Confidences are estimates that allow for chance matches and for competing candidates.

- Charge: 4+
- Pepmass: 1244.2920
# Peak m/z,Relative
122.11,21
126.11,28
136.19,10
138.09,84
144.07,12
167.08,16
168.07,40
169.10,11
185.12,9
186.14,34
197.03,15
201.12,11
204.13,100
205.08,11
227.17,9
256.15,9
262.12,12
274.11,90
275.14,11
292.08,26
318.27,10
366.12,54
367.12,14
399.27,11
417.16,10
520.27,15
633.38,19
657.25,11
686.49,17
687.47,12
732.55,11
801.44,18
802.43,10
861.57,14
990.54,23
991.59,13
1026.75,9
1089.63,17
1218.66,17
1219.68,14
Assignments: no ion series assigned
Peptide: unassigned
Measured neutral mass: 4973.139 Da

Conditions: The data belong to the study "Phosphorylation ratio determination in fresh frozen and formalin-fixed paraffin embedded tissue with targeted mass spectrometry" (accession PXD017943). Taxonomy: Homo sapiens. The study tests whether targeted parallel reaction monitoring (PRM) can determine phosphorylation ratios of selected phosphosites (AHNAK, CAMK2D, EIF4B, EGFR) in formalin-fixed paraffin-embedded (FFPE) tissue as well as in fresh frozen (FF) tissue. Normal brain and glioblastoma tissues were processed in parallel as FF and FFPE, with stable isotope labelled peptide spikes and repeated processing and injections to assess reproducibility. Sample details: material: formalin-fixed paraffin-embedded brain tissue; clinical group: normal brain. The instrument was Orbitrap Fusion Lumos. Low-resolution MS/MS; allow 0.5 m/z on fragment masses.